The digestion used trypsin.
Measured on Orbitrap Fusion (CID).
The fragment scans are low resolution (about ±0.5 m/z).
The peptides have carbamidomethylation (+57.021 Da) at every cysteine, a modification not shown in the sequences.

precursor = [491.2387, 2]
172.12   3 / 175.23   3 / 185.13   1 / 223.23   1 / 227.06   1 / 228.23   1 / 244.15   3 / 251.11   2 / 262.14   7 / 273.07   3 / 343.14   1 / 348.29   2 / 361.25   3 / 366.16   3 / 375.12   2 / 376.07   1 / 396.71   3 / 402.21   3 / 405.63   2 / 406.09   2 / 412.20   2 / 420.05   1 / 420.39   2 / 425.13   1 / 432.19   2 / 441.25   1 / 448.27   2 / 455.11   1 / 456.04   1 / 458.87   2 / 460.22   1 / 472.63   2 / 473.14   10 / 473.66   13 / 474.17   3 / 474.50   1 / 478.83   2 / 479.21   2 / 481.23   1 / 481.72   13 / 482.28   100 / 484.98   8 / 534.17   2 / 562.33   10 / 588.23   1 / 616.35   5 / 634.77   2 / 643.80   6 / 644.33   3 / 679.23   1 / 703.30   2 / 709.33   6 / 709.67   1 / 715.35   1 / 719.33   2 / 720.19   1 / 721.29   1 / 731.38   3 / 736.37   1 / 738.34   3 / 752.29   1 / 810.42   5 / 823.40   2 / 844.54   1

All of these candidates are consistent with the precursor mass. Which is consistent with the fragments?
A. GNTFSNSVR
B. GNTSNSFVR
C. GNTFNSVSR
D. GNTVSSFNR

(C)
Matches (b and y ions) = 9 for A, 7 for B, 13 for C and 8 for D.

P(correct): 99%
Fragment ions: 172.12: b2, 175.23: y1, 244.15: y2-H2O, 262.14: y2, 273.07: b3, 361.25: y3, 402.21: b4-H2O, 448.27: y4, 482.28: precursor-H2O(2+), 562.33: y5, 703.30: b7-NH3, 709.33: y6, 810.42: y7